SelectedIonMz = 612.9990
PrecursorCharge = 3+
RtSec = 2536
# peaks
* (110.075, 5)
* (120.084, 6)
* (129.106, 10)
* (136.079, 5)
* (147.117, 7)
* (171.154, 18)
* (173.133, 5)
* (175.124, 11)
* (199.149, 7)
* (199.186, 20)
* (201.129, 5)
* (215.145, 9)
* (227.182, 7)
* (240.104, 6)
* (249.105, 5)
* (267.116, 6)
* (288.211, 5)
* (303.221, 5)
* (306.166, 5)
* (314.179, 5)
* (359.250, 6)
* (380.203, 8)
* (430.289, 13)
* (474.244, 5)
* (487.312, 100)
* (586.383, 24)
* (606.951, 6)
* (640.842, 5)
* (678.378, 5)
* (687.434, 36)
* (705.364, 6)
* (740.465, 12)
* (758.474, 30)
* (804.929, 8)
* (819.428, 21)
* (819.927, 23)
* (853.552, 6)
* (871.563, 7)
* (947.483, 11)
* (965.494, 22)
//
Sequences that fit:
1. EHIIGQESAIATVGAAIR with an M+1 precursor | very low
2. EHIIGQ[Deamidated]ESAIATVGAAIR | very low
3. LYSLLSQC[Carbamidomethyl]IYRHRK | very low
Peak annotations (top candidate): no ion series assigned

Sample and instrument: The sample analysed here came from Homo sapiens. The protease here was trypsin. Fragmentation mode: HCD.